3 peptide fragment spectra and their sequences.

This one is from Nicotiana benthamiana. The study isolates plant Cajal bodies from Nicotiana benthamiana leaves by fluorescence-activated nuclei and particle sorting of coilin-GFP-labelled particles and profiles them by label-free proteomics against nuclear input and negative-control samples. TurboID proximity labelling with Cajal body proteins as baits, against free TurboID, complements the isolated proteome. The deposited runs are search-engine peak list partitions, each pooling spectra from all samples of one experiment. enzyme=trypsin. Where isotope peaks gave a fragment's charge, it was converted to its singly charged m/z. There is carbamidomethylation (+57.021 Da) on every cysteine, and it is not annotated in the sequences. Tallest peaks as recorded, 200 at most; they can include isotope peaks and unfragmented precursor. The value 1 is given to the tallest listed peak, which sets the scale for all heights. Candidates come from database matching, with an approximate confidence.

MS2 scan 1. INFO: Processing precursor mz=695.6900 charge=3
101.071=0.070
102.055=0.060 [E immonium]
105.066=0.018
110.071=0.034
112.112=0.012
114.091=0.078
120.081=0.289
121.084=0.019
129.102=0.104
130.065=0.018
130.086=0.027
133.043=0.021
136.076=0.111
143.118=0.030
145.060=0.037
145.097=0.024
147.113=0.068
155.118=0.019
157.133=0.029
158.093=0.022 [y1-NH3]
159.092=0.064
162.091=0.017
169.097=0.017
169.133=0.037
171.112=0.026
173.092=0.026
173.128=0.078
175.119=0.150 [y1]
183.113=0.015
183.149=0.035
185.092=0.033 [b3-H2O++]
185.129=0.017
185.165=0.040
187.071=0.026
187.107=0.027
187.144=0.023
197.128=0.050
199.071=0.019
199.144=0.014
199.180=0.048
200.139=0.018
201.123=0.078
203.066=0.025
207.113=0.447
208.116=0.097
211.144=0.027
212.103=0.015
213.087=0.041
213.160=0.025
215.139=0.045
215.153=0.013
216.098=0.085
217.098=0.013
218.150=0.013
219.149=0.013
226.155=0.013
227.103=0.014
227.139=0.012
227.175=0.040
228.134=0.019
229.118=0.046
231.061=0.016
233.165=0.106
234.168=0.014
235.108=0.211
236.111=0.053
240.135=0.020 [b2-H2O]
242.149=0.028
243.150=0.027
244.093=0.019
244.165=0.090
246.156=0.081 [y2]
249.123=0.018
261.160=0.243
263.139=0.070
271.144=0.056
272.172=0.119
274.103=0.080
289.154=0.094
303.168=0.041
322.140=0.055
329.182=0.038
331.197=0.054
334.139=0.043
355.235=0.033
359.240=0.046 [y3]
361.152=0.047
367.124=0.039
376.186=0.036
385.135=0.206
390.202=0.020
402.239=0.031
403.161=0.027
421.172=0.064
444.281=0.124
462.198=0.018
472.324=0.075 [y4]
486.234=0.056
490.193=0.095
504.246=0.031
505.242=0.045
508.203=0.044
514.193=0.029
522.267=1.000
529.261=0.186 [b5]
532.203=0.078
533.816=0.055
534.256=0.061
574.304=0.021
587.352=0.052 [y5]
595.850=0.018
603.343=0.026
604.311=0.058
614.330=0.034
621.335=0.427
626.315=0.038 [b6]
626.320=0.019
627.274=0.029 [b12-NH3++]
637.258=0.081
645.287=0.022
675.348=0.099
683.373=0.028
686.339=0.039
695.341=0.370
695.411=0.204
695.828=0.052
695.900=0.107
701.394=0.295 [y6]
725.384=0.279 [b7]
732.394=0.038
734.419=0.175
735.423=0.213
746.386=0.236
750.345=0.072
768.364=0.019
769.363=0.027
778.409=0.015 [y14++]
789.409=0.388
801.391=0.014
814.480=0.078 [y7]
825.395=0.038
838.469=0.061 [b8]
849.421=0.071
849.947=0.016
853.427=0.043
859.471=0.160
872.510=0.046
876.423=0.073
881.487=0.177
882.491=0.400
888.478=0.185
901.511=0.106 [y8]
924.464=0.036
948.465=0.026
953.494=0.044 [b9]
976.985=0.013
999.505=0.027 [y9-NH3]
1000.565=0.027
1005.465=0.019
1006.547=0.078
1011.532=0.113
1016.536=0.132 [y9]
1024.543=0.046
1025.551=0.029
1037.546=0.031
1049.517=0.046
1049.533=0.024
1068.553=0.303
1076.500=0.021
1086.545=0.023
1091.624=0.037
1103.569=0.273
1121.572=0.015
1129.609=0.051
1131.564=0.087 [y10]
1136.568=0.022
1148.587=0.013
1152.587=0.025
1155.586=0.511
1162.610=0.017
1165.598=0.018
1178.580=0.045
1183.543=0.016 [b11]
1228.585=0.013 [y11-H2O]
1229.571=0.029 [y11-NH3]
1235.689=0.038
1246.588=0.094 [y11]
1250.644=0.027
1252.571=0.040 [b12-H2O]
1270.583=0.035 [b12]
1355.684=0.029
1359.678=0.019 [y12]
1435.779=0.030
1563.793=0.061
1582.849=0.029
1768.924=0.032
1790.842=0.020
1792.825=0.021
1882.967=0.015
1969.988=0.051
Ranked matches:
#1 KEEAAPVLDDDSLNDLIAR at M+1 - 99%
Calculated monoisotopic mass: 2083.0433 Da
Bonds covered: 14 of 18
Order not shown by the fragments: K1-A5

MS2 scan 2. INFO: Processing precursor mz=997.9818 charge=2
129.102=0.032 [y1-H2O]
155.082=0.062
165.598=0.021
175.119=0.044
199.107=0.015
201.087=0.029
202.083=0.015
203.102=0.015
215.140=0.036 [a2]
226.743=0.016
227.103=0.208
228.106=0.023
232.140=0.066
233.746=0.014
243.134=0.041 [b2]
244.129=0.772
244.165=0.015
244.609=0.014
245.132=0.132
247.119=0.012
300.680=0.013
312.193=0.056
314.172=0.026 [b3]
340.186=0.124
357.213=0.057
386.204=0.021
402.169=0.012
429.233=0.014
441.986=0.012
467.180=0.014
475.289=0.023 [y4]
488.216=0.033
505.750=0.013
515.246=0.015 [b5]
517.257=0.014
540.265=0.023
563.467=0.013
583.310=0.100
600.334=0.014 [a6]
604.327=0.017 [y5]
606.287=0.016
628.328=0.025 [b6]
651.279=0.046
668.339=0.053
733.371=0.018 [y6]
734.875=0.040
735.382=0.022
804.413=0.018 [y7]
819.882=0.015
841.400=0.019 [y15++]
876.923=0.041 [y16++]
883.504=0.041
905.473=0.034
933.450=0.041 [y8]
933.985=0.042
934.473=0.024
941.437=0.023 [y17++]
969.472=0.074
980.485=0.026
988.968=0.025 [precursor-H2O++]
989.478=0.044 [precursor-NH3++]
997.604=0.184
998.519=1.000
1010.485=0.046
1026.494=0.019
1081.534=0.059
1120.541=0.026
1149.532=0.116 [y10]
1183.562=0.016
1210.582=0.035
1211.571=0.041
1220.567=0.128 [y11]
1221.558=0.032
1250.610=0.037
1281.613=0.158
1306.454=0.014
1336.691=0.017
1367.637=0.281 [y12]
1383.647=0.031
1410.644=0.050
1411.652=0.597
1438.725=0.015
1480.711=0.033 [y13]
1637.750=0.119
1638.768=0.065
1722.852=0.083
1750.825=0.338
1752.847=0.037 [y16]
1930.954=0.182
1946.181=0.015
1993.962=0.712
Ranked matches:
#1 LEASNLFASEEAEEQ[Deamidated]AKK - 95%
Calculated monoisotopic mass: 1993.9480 Da
Bonds covered: 12 of 17
Order not shown by the fragments: S4-N5, S9-E10, Q15-K18

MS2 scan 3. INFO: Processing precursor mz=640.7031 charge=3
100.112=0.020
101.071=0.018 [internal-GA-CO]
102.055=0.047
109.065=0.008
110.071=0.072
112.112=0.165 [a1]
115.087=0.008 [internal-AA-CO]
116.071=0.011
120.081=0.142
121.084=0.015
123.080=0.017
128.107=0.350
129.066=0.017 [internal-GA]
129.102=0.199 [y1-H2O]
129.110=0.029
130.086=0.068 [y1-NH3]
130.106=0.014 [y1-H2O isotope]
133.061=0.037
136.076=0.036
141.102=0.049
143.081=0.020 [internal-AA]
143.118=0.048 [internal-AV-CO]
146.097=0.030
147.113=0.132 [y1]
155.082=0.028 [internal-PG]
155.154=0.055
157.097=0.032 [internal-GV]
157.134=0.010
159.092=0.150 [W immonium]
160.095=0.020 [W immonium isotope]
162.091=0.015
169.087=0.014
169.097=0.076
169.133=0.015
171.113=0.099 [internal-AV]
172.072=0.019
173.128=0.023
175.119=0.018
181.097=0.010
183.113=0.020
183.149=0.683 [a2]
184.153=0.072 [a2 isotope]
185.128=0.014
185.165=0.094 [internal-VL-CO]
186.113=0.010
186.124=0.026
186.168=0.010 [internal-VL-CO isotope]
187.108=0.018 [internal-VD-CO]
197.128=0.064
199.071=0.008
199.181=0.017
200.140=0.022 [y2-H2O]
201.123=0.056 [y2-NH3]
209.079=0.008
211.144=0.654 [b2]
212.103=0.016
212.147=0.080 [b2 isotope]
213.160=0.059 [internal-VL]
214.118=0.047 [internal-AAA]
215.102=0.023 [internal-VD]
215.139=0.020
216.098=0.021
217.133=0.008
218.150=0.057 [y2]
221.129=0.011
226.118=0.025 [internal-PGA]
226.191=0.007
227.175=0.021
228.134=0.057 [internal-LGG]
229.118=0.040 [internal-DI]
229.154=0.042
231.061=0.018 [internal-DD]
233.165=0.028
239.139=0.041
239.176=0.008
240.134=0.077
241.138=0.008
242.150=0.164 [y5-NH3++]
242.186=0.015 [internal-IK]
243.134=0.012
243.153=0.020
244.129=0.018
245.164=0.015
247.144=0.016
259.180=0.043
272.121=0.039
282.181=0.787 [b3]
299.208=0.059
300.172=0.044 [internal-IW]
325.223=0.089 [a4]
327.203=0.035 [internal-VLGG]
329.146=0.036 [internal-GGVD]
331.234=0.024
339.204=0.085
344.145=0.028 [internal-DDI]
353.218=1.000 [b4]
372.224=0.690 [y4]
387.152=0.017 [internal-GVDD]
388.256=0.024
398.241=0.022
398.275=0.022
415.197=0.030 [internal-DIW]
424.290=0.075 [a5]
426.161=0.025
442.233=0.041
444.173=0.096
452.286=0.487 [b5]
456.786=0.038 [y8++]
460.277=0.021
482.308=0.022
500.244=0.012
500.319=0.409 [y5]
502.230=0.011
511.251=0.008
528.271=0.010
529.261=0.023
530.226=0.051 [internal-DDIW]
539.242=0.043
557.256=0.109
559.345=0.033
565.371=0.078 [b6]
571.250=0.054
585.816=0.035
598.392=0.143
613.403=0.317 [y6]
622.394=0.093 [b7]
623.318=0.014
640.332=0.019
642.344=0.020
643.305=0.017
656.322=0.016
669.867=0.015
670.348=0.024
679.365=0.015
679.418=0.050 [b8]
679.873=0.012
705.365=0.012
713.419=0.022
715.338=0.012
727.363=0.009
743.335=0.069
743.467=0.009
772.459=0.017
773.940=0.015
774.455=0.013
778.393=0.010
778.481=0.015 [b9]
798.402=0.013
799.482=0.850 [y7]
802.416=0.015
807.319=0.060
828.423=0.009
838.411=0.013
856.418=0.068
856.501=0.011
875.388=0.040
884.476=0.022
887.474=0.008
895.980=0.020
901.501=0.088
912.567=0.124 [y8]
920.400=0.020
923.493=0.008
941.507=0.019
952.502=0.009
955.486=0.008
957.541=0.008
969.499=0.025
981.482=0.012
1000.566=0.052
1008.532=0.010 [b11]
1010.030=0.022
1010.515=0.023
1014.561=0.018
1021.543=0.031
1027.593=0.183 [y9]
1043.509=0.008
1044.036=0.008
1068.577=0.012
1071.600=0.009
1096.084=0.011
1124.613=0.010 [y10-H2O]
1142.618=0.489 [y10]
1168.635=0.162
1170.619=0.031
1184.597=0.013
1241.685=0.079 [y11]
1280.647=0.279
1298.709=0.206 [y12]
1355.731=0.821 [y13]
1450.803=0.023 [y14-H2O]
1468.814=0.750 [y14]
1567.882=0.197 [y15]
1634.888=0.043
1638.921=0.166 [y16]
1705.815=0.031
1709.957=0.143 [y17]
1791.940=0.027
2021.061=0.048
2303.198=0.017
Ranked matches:
#1 [Delta:H(2)C(2)]-LAAAVLGGVDDIWIKPGAK - 90%
Calculated monoisotopic mass: 1919.0880 Da
Bonds covered: 16 of 18
Order not shown by the fragments: L1-A2, P16-G17